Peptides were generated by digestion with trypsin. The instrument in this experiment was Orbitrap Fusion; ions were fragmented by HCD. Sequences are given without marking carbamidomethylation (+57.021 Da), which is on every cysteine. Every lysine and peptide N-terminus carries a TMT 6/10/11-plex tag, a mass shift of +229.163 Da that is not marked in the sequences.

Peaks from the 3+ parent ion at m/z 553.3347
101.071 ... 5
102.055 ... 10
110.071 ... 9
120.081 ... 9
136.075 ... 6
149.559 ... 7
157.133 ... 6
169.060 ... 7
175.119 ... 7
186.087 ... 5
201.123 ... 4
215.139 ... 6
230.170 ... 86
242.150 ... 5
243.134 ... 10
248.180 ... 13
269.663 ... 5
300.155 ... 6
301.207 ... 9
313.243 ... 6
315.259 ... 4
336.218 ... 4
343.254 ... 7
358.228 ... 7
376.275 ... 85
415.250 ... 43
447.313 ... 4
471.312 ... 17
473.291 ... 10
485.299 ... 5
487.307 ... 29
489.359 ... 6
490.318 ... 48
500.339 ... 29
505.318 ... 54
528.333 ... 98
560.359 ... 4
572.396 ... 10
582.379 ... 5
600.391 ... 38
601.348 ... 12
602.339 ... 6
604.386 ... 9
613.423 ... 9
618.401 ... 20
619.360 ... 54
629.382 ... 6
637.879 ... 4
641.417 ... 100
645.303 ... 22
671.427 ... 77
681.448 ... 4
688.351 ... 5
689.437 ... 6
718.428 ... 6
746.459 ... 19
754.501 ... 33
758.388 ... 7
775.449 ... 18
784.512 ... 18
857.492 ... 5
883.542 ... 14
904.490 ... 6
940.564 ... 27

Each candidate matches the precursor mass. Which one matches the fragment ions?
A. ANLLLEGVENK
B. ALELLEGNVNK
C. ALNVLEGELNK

Answer A: ANLLLEGVENK.

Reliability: 99%
Matched peaks: {"b4": 641.417, "b3": 528.333, "whole tag": 230.170, "y1": 376.275, "y3": 619.360, "y2": 490.318, "b2": 415.250, "b5": 754.501, "a3": 500.339, "b7": 940.564, "y5": 775.449, "b6": 883.542, "y3-H2O": 601.348, "y2-NH3": 473.291, "int. LE": 243.134, "immonium E": 102.055, "a4": 613.423, "b1": 301.207, "y6": 904.490, "y3-NH3": 602.339, "int. LEG": 300.155, "y4": 718.428, "int. LE-CO": 215.139}